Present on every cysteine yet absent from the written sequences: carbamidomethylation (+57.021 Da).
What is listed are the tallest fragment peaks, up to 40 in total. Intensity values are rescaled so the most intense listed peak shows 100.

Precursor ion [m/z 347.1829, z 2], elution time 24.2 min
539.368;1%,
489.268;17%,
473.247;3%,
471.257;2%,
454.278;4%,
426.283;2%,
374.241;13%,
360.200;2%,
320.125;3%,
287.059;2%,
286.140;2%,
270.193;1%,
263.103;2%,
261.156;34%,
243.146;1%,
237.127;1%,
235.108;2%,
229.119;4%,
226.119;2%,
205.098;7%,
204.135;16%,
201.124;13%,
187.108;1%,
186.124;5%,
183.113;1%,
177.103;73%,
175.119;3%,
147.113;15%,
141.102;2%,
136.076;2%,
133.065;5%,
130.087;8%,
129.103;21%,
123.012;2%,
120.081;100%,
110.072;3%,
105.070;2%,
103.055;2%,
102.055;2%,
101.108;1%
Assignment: GFDLGGK (99%)
Modified residues: none
Error: +2.7 ppm
Intensity explained: 89%
Protein's organism: Equus caballus
Neutral mass: 692.351 Da
Order not fixed by the main ion series: G1-F2
Peak identities: 120.081 imm. F; 177.103 a2; 261.156 y3; 129.103 y1-H2O; 489.268 y5; 204.135 y2; 147.113 y1; 374.241 y4; 201.124 int(DL-CO); 130.087 y1-NH3; 205.098 b2; 186.124 y2-H2O; 229.119 int(DL); 320.125 b3; 263.103 int(FD); 471.257 y5-H2O; 286.140 int(DLG); 235.108 int(FD-CO); 187.108 y2-NH3; 101.108 imm. K; 243.146 y3-H2O

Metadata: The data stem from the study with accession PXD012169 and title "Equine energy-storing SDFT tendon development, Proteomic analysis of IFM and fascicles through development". Source organism: Equus caballus. Conditions of this sample: material: superficial digital flexor tendon interfascicular matrix. Peptides were produced with trypsin as the protease. The data come from Q Exactive.